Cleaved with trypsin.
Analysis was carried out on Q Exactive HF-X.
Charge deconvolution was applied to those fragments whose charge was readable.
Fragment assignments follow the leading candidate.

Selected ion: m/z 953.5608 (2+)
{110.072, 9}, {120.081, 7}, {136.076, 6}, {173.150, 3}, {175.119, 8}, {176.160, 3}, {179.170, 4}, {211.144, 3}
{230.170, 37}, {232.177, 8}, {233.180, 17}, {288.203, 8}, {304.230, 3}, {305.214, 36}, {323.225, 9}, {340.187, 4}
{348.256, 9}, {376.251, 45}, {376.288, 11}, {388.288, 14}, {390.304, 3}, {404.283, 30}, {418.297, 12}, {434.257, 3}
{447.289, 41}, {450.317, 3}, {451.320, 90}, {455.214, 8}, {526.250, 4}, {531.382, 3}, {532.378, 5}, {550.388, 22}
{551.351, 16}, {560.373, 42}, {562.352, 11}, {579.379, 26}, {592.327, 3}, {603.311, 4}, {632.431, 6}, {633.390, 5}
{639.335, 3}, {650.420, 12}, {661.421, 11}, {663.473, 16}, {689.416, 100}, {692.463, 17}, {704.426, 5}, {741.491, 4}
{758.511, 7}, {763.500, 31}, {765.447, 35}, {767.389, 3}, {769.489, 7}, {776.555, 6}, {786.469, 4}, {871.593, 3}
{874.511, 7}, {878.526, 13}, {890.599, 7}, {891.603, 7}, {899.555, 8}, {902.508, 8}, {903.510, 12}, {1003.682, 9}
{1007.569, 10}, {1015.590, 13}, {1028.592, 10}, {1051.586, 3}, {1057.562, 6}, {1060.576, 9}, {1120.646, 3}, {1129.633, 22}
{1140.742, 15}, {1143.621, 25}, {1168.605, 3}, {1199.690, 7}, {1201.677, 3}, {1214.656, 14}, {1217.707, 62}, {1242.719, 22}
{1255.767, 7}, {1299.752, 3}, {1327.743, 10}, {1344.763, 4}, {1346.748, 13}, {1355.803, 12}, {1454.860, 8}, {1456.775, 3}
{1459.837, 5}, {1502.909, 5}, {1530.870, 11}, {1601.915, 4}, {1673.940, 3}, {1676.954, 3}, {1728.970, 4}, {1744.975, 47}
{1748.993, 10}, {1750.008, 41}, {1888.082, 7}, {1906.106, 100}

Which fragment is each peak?
y1 +K(tmtpro) 451.320
y2 +Q 579.379
y3 +L 692.463
y4 +A 763.500
y5 +D 878.526
y6 +E 1007.569
y7 +L 1120.646
y8 +P 1217.707
y9 +E 1346.748
y10 +L 1459.837
y11 +A 1530.870
b1 +(tmtpro)-A 376.251
b2 +A 447.289
b3 +L 560.373
b4 +E 689.416
b5 +P 786.469
b6 +L 899.555
b7 +E 1028.592
b8 +D 1143.621
b9 +A 1214.656
b10 +L 1327.743
y2-NH3 562.352
y8-H2O 1199.690
a1 348.256
a3 532.378
a4 661.421
a10 1299.752
parent 1906.106
int. PL 211.144
int. LEP 340.187
int. PLED 455.214
int. PLEDA 526.250
int. PLEDAL 639.335
tag ion 305.214

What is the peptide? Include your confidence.
(tmtpro)-AALEPLEDALQK(tmtpro)
Conf.: 99%